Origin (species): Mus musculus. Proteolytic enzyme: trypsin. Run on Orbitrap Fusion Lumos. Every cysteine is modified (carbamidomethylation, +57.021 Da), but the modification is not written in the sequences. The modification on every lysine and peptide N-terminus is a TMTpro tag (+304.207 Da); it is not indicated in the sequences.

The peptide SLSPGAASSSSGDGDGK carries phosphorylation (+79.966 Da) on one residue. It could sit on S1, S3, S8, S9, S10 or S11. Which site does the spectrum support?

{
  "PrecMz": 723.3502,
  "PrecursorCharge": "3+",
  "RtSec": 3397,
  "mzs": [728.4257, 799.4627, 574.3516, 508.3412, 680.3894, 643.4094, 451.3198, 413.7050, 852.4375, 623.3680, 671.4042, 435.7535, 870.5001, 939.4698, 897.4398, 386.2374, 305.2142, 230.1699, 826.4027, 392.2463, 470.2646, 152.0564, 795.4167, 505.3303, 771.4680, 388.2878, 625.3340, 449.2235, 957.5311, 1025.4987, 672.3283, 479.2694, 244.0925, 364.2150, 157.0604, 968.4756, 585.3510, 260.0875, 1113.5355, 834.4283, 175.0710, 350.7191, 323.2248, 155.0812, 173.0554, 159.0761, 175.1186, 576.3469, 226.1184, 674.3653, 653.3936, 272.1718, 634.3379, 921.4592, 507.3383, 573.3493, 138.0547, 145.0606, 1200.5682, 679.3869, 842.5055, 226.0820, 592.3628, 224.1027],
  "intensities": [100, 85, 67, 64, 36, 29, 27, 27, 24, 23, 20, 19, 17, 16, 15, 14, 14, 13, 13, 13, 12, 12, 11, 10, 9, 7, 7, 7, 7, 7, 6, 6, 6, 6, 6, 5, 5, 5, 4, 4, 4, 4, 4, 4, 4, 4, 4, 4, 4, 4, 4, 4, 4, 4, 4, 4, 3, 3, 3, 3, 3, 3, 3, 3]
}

b1 at 392.2463 and b2 at 505.3303 can be matched with the modification on S3, but not with it on S1. The modification must be on S3, not on S8, to fit b3 at 672.3283, b5 at 826.4027 and b6 at 897.4398. The observation of b3 at 672.3283, b5 at 826.4027 and b6 at 897.4398 is consistent with S3 and inconsistent with S9. The modification resides on S3; written in full, SLS[+79.9663]PGAASSSSGDGDGK.

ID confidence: 0.99
Labelled peaks: {"b5-H3PO4": 728.4257, "b6-H3PO4": 799.4627, "b3-H3PO4": 574.3516, "y2": 508.3412, "y4": 680.3894, "y1": 451.3198, "y6": 852.4375, "y3": 623.3680, "b4-H3PO4": 671.4042, "b7-H3PO4": 870.5001, "y7": 939.4698, "b6": 897.4398, "whole tag": 305.2142, "b5": 826.4027, "b1": 392.2463, "y5": 795.4167, "b2": 505.3303, "b8-H3PO4": 957.5311, "b3": 672.3283, "internal-SS-H2O": 157.0604, "b7": 968.4756, "internal-SGD": 260.0875, "y9": 1113.5355, "y6-H2O": 834.4283, "internal-SS": 175.0710, "internal-PG": 155.0812, "internal-GD": 173.0554, "internal-AS": 159.0761, "internal-PGA": 226.1184, "y7-H2O": 921.4592, "internal-SG": 145.0606, "y10": 1200.5682}